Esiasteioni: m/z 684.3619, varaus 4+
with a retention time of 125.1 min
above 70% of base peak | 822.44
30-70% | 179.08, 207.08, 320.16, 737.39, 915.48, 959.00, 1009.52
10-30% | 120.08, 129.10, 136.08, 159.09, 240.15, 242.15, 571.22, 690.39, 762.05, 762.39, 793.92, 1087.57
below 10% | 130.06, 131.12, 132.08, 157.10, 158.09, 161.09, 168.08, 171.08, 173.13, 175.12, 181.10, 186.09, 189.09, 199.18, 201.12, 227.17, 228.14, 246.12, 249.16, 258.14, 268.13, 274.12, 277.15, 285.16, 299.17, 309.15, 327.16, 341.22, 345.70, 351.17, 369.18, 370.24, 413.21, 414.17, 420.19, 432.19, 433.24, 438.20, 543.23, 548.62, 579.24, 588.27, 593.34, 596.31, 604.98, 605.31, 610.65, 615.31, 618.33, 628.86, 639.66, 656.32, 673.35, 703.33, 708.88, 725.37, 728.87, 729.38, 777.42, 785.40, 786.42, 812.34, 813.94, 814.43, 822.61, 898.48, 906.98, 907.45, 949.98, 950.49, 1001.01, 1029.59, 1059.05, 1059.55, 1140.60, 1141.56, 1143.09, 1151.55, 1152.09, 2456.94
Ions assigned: GV-CO internal at 129.10, immonium Y at 136.08, GV internal at 157.10, y1-NH3+ at 158.09, immonium W at 159.09, TS-CO internal at 161.09, TS-H2O internal at 171.08, VT-CO internal at 173.13, y1+ at 175.12, a1+ at 179.08, QG internal at 186.09, TS internal at 189.09, IL-CO internal at 199.18, VT internal at 201.12, b1+ at 207.08, IL internal at 227.17, GLG internal at 228.14, LQ internal at 242.15, SW-CO internal at 246.12, GVT internal at 258.14, SW internal at 274.12, QGV internal at 285.16, LQG internal at 299.17, b2+ at 320.16, y6++ at 345.70, b3+ at 433.24, y15+++ at 548.62, y5+ at 593.34, y16+++ at 610.65, b5+ at 618.33, y11++ at 628.86, y17+++ at 639.66, y18+++ at 673.35, y6+ at 690.39, y12++ at 708.88, y20+++ at 725.37, y13-NH3++ at 728.87, y13-NH3++ 13C at 729.38, y13++ at 737.39, y14++ at 793.92, y15-NH3++ at 813.94, y15++ at 822.44, y16-NH3++ at 906.98, y16++ at 915.48, b17-H2O++ at 949.98, y17-NH3++ at 950.49, y17++ at 959.00, y18-NH3++ at 1001.01, y18++ at 1009.52, y9+ at 1029.59, y19++ at 1059.05, y19++ 13C at 1059.55, y20++ at 1087.57, b21-H2O++ at 1140.60, y21-NH3++ at 1143.09
Potential peptides:
- [Carbamyl]-YILQGVTSWGLGC[Carbamidomethyl]ARPNKPGVYVR, 85%
Mods: carbamylation on the N-terminus and carbamidomethylation on C13
Monoisotopic mass: 2733.4173 Da
Source protein: Plasminogen (PLG, P00747)
Position in protein: 772-795
Residues whose order the peaks leave open: A14-R15, P16-K18, G20-V23

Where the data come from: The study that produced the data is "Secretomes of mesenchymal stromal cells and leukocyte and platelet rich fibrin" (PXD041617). The sample material stems from Homo sapiens. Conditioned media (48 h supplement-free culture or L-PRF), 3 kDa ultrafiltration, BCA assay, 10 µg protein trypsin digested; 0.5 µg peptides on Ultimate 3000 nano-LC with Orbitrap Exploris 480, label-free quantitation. Recorded for this sample: material: L-PRF conditioned medium; extract: conditioned medium, 3 kDa ultrafiltration. Digestion of the proteins employed trypsin. Dissociation method: HCD.